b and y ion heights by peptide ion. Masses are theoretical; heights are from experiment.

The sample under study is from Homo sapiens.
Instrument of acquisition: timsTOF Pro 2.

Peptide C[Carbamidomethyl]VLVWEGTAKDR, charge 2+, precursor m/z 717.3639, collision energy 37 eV
260.106 = 633 b2
373.190 = 999 b3
418.241 = 163 y3
472.259 = 340 b4
489.278 = 157 y4
590.326 = 150 y5
647.347 = 333 y6
658.338 = 209 b5
776.390 = 248 y7
844.402 = 72 b7
945.450 = 163 b8
962.469 = 575 y8
1061.537 = 268 y9
1174.621 = 418 y10

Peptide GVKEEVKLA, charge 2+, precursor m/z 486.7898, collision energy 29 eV
285.192 = 444 b3
331.234 = 999 y3
414.235 = 629 b4
430.302 = 604 y4
543.277 = 974 b5
559.345 = 123 y5
642.346 = 913 b6
688.388 = 555 y6
770.441 = 555 b7
816.483 = 284 y7

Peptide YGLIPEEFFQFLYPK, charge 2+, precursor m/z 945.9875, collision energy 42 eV
244.166 = 318 y2
334.176 = 806 b3
407.229 = 272 y3
447.260 = 999 b4
520.313 = 363 y4
795.440 = 250 y6
802.398 = 261 b7
942.508 = 465 y7
1089.577 = 488 y8
1218.619 = 125 y9
1444.715 = 999 y11
1484.746 = 511 b12
1557.799 = 136 y12

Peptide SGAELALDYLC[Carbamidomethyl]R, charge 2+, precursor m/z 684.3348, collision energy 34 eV
335.150 = 509 y2
345.140 = 999 b4
448.234 = 196 y3
458.225 = 764 b5
529.262 = 842 b6
611.297 = 470 y4
642.346 = 685 b7
726.324 = 411 y5
839.408 = 705 y6
910.445 = 666 y7
1023.529 = 196 y8

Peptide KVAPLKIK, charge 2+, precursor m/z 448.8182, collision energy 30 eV
260.197 = 243 y2
299.208 = 324 b3
388.292 = 369 y3
501.376 = 342 y4
509.345 = 297 b5
598.429 = 441 y5
669.466 = 999 y6
768.534 = 432 y7

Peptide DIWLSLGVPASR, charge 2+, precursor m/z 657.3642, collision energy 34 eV
262.151 = 343 y2
415.198 = 607 b3
430.241 = 666 y4
528.282 = 235 b4
529.309 = 999 y5
586.331 = 646 y6
699.415 = 294 y7
786.447 = 705 y8
899.531 = 225 y9
1085.610 = 509 y10

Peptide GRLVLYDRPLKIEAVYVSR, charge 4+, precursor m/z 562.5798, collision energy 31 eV
262.151 = 285 y2
327.214 = 139 b3
351.719 = 248 b6 2+
361.219 = 515 y3
409.232 = 145 b7 2+
426.282 = 133 b4
487.283 = 369 b8 2+
524.283 = 999 y4
535.809 = 497 b9 2+
539.366 = 363 b5
592.351 = 279 b10 2+
623.351 = 375 y5
637.877 = 333 y11 2+
656.398 = 648 b11 2+
694.388 = 811 y6
773.441 = 157 y13 2+
777.462 = 266 b13 2+
812.980 = 151 b14 2+
817.457 = 242 b7
823.431 = 484 y7
944.046 = 345 b16 2+
973.558 = 345 b8

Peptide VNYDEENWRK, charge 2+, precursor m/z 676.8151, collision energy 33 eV
214.119 = 999 b2
489.293 = 483 y3
492.209 = 516 b4
603.336 = 604 y4
621.251 = 450 b5
732.379 = 483 y5
861.421 = 340 y6
976.448 = 593 y7
1139.512 = 252 y8
1206.517 = 110 b9
1253.555 = 263 y9

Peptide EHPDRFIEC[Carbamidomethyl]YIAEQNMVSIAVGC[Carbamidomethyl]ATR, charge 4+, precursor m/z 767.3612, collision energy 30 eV
347.204 = 210 y3
367.684 = 873 y7 2+
507.234 = 92 y4
564.256 = 227 y5
635.290 = 269 b5
663.324 = 92 y6
674.293 = 218 b10 2+
734.361 = 445 y7
766.354 = 185 b12 2+
894.904 = 420 b14 2+
934.477 = 479 y9
951.926 = 680 b15 2+
1017.446 = 999 b16 2+
1202.557 = 411 b20 2+
1278.629 = 84 y12

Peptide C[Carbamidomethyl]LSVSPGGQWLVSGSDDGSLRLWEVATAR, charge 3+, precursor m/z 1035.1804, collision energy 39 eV
274.122 = 620 b2
361.154 = 494 b3
460.222 = 425 b4
517.309 = 126 y5
547.254 = 471 b5
607.854 = 299 y10 2+
646.352 = 126 y6
679.881 = 356 y12 2+
701.329 = 253 b7
838.424 = 264 y15 2+
910.450 = 425 y17 2+
959.984 = 448 y18 2+
1016.527 = 356 y19 2+
1072.488 = 276 b10
1109.566 = 356 y20 2+
1173.595 = 528 y21 2+
1185.572 = 666 b11
1230.617 = 126 y23 2+
1279.143 = 700 y24 2+
1284.641 = 138 b12
1322.659 = 723 y25 2+
1372.194 = 138 y26 2+
1415.710 = 999 y27 2+

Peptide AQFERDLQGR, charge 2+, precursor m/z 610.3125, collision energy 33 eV
347.171 = 572 b3
360.199 = 104 y3
473.283 = 999 y4
588.310 = 395 y5
632.315 = 125 b5
747.342 = 281 b6
860.426 = 125 b7
988.485 = 520 b8

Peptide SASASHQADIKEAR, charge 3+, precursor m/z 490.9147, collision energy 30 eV
246.108 = 973 b3
366.206 = 538 y6 2+
375.199 = 960 y3
401.725 = 653 y7 2+
404.178 = 141 b5
503.294 = 320 y4
534.283 = 999 y9 2+
577.799 = 500 y10 2+
616.378 = 487 y5
648.813 = 474 b13 2+
656.834 = 128 y12 2+
731.405 = 269 y6
802.442 = 538 y7
855.359 = 128 b9
930.500 = 500 y8